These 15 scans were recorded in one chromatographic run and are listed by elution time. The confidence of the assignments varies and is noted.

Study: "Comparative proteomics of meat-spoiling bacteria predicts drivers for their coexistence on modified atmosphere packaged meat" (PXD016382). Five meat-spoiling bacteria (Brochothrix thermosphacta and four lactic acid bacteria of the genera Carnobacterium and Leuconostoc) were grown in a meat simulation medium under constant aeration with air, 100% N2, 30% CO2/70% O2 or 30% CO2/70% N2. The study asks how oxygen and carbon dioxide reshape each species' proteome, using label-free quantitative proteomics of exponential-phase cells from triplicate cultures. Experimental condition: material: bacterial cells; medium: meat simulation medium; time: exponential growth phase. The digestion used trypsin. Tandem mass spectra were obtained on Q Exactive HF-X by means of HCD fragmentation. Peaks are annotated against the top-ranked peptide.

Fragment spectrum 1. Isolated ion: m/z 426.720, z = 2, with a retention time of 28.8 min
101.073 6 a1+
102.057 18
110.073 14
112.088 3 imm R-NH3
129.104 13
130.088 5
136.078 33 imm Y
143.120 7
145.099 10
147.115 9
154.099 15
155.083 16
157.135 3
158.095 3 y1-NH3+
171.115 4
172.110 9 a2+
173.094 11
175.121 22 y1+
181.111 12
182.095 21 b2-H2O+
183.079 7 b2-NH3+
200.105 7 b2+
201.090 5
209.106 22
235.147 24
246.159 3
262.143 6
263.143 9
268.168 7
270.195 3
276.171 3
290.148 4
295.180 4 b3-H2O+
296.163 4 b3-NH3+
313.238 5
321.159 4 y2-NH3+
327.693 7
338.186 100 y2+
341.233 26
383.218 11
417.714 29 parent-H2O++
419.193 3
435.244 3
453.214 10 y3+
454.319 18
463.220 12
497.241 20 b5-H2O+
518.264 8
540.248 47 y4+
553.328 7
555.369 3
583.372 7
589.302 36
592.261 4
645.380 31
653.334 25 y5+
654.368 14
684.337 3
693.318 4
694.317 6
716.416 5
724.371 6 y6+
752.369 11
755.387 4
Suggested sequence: QAISDYR
Probability correct: 99%
Probable second peptide in the scan: RIAIETESNDK (3+), giving 147.115 (y1+); 262.143 (y2+); 270.195 (b2+); 341.233 (b3+); 454.319 (b4+); 463.220 (y4+); 592.261 (y5+); 693.318 (y6+)

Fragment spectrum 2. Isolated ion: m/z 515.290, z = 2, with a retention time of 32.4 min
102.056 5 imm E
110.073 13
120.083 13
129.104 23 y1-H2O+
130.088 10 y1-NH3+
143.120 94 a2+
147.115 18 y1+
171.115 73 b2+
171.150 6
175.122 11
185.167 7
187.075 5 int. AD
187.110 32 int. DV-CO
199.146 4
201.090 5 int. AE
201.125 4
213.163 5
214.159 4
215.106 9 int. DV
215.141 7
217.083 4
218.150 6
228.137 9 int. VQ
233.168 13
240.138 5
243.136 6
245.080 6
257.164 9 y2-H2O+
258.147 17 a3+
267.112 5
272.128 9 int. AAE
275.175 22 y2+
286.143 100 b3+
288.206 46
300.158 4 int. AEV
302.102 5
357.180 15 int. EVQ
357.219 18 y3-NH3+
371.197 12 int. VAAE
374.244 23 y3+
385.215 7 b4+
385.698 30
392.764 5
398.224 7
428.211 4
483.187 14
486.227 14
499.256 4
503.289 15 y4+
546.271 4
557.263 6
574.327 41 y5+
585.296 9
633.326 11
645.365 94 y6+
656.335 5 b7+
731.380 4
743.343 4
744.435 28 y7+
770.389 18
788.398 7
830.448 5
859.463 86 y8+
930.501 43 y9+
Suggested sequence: VADVAAEVQK
Probability correct: 99%

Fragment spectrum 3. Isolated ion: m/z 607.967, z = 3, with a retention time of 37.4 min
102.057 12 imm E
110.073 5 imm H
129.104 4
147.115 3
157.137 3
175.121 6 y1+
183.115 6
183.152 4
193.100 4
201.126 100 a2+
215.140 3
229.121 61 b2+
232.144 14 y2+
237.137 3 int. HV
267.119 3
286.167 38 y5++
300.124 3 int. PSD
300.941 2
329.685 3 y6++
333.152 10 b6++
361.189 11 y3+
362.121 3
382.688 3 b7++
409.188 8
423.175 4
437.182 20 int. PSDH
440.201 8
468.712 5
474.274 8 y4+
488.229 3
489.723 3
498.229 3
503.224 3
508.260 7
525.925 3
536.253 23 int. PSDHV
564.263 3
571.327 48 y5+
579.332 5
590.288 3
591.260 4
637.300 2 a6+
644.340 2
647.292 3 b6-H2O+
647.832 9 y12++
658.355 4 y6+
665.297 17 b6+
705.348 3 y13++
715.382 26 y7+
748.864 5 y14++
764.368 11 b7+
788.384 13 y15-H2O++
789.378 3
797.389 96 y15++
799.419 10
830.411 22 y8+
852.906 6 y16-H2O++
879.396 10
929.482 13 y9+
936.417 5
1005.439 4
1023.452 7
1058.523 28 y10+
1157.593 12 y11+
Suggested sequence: VEPSDHVEVDGSPIEGR
Probability correct: 99%

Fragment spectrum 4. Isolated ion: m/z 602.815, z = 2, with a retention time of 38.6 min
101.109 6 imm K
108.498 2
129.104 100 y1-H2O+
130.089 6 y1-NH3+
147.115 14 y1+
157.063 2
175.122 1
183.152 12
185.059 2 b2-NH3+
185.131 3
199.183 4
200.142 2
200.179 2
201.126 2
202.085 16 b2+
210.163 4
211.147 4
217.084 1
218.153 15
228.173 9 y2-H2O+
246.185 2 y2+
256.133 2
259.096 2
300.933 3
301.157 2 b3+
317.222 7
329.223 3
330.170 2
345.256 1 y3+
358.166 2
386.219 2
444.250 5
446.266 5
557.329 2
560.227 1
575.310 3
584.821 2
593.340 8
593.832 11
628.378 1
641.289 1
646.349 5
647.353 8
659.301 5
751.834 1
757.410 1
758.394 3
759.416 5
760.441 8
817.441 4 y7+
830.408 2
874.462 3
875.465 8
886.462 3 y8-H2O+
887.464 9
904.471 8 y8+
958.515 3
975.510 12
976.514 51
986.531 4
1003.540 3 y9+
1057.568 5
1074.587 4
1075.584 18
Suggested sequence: SNVSDDELVVK
Probability correct: 90%

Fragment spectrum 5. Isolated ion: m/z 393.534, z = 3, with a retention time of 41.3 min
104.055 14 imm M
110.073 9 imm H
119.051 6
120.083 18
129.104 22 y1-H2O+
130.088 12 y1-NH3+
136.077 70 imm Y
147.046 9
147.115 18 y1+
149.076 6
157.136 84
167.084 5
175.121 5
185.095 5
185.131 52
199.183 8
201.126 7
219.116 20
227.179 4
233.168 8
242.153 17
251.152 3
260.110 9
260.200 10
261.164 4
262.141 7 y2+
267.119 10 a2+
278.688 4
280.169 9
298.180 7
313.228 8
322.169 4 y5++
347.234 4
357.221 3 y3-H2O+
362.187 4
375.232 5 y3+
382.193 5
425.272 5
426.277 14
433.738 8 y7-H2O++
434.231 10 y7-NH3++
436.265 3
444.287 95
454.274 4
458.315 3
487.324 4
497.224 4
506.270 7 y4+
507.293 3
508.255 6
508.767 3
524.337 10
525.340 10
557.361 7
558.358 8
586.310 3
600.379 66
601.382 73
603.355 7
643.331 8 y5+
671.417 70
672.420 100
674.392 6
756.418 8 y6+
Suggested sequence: YMQLHMIDK
Probability correct: 99%

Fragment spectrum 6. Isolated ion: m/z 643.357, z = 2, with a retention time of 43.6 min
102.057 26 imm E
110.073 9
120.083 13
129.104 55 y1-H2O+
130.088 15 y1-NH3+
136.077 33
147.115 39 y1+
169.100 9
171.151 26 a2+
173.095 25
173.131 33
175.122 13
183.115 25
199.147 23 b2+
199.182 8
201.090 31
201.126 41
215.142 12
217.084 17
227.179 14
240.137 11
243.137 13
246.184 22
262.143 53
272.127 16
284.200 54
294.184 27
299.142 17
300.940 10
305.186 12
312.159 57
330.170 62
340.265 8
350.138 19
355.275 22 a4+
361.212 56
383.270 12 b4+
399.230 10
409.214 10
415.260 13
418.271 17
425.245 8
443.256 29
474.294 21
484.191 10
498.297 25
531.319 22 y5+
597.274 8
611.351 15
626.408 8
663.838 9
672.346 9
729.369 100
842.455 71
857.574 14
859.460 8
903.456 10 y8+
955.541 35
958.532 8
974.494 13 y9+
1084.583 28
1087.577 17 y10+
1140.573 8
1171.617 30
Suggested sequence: VVLANEEVIDGK
Probability correct: 80%

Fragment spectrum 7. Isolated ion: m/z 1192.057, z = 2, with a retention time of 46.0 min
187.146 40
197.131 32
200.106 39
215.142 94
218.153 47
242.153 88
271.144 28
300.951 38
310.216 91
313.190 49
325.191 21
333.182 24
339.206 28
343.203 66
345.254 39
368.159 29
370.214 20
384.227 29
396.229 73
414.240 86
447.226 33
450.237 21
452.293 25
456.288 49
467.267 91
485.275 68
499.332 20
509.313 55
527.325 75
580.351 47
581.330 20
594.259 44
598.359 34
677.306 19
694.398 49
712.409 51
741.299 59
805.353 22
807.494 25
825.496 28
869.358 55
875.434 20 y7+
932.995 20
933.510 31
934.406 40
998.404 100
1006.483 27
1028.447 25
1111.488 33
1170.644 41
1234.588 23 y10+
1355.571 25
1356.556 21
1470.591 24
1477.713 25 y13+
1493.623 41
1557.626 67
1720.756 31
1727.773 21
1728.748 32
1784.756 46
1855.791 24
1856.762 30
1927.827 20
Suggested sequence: GTTQNM(+15.99)GSLGSVEVMNQTEIDR
Probability correct: 60%

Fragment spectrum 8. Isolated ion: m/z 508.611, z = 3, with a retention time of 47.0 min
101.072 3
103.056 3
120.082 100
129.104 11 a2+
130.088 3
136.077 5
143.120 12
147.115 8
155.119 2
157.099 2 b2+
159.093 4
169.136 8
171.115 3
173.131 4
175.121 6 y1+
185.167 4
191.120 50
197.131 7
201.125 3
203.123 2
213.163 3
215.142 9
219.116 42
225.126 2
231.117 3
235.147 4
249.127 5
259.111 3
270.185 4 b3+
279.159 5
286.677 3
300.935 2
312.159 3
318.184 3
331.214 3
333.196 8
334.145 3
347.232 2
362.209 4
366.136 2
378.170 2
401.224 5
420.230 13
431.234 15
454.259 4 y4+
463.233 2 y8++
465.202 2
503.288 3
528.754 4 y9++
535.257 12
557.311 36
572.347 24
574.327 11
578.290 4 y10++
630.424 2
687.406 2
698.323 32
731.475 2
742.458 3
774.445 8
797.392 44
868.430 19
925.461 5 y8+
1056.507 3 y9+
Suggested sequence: GVLVVMNDEIHAAR
Probability correct: 90%
Probable second peptide in the scan: FAVYDSWK (2+), giving 147.115 (y1+); 219.116 (b2+); 318.184 (b3+); 333.196 (y2+); 420.230 (y3+); 535.257 (y4+); 698.323 (y5+); 797.392 (y6+); 868.430 (y7+)

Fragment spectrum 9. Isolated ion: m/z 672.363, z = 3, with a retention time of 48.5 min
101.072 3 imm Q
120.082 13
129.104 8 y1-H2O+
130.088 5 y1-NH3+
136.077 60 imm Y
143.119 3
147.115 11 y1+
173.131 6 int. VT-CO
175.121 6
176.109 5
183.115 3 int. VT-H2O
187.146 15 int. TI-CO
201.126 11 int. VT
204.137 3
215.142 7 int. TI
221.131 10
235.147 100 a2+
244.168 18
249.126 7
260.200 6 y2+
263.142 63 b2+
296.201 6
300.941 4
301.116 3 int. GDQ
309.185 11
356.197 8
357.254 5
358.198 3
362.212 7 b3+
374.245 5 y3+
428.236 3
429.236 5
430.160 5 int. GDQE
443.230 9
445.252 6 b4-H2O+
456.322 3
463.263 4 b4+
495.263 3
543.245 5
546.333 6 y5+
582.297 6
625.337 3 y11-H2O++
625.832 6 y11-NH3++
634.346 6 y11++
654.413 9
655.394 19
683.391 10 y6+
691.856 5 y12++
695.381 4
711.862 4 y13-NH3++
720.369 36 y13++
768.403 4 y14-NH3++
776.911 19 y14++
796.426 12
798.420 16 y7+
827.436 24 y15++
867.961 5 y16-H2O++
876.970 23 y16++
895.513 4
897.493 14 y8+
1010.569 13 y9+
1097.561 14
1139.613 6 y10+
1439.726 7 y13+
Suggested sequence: YVVTIGDQELVDHTANIK
Probability correct: 99%
Probable second peptide in the scan: FTSDVTLSYQGK (2+), giving 204.137 (y2+); 249.126 (b2+); 495.263 (y4+); 582.297 (y5+); 695.381 (y6+); 796.426 (y7+); 1097.561 (y10+)

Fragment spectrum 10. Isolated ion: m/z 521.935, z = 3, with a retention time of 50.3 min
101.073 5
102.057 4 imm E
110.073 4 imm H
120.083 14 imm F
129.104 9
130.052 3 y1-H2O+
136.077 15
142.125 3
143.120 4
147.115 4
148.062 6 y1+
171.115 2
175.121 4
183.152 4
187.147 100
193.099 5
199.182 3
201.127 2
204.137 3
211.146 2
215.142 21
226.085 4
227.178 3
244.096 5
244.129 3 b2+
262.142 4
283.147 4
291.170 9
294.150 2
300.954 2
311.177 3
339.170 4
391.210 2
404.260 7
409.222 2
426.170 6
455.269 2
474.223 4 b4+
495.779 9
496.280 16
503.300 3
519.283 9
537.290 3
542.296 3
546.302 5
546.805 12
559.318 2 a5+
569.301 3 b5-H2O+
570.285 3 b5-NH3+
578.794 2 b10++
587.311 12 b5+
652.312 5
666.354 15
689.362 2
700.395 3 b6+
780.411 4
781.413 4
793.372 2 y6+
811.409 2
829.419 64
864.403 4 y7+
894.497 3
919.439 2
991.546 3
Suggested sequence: KDTEILAM(+15.99)THLFE
Probability correct: 90%

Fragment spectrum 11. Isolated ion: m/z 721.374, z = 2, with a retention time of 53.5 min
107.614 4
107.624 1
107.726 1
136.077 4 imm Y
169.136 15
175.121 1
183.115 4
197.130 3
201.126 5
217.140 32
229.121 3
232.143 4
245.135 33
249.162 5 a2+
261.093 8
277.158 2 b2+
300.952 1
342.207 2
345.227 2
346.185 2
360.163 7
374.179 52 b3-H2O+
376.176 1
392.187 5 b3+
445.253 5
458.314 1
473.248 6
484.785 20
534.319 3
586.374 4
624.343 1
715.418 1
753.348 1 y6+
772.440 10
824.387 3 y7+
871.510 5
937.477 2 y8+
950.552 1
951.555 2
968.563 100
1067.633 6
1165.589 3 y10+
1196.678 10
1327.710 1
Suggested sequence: YLDLIANEESFK
Probability correct: 90%
Probable second peptide in the scan: IMEVPVGEQLIGR (2+), giving 175.121 (y1+); 232.143 (y2+); 245.135 (b2+); 345.227 (y3+); 458.314 (y4+); 473.248 (b4+); 586.374 (y5+); 715.418 (y6+); 772.440 (y7+); 871.510 (y8+); 968.563 (y9+); 1067.633 (y10+); 1196.678 (y11+)

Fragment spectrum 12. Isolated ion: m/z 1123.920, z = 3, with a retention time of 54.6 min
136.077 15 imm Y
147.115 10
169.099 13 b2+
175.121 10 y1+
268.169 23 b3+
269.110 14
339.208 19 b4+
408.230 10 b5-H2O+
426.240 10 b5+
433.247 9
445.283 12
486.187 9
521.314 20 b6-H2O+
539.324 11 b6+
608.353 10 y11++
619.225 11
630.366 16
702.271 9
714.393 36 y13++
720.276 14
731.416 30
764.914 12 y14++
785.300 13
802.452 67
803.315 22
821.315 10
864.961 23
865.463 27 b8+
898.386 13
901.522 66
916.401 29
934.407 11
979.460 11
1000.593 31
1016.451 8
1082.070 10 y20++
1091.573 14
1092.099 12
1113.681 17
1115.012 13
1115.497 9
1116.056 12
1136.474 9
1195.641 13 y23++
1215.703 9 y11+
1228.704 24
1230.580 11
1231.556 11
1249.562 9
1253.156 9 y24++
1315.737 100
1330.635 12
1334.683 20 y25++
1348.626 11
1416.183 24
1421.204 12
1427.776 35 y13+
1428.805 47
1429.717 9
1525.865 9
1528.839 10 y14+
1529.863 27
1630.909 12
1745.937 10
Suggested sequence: APVASIYYDGGIGDVSYLTPDGTQQANVTLKR
Probability correct: 90%

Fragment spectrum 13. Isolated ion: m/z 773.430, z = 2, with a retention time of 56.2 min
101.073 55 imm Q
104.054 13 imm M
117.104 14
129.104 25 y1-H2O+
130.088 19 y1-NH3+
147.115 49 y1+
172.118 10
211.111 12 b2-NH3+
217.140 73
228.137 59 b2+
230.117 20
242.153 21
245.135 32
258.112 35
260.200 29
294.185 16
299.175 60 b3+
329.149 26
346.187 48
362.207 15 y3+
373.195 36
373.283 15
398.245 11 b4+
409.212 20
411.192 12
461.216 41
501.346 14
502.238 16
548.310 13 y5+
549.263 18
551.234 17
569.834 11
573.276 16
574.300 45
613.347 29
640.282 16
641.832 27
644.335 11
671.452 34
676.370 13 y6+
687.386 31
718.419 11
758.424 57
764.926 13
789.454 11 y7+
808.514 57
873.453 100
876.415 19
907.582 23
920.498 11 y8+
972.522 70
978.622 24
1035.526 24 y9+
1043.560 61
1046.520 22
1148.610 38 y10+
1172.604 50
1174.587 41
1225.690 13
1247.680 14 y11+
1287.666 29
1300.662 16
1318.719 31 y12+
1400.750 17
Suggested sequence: VQAVLDMIQSVSQK
Probability correct: 99%
Probable second peptide in the scan: MLQEAVDALIDNGR (2+), giving 245.135 (b2+); 346.187 (y3+); 373.195 (b3+); 461.216 (y4+); 502.238 (b4+); 573.276 (b5+); 574.300 (y5+); 687.386 (y6+); 758.424 (y7+); 873.453 (y8+); 972.522 (y9+); 1043.560 (y10+); 1172.604 (y11+); 1300.662 (y12+)

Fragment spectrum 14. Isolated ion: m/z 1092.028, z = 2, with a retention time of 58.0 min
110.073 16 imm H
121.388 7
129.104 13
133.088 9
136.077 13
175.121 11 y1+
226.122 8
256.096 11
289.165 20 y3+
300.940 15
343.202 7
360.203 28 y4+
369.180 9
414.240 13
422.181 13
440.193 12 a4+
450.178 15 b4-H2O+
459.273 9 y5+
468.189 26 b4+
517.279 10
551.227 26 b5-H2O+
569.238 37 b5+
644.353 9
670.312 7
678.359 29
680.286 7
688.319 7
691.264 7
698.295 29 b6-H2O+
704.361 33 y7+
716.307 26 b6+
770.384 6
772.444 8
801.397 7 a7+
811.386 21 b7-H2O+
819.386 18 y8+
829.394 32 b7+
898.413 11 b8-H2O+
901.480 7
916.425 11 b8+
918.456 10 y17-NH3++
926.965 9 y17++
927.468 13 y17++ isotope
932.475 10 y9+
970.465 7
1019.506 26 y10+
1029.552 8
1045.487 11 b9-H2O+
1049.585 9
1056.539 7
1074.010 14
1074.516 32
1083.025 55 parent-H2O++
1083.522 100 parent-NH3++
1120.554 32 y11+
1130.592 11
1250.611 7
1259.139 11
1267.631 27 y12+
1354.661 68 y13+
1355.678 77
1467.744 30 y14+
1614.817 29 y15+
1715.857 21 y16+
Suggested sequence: ENSHTFLSFTSLDNMVAGGR
Probability correct: 99%

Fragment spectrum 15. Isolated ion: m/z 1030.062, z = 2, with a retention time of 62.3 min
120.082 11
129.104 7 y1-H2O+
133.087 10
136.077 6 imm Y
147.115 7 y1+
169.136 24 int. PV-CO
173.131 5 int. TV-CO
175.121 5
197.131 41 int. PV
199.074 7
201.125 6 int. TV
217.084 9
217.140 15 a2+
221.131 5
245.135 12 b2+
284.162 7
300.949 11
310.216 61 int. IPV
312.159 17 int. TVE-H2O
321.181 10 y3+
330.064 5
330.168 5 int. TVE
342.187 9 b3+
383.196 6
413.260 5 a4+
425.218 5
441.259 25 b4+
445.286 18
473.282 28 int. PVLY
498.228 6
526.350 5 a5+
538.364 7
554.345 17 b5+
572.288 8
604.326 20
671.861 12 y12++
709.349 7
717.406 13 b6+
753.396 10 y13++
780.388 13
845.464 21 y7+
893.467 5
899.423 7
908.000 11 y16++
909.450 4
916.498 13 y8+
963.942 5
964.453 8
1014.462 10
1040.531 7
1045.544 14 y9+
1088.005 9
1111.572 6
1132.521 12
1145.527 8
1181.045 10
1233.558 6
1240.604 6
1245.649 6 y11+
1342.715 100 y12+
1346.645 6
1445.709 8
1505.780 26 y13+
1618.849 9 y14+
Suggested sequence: MIPVLYPTVEAPWQISSK
Probability correct: 99%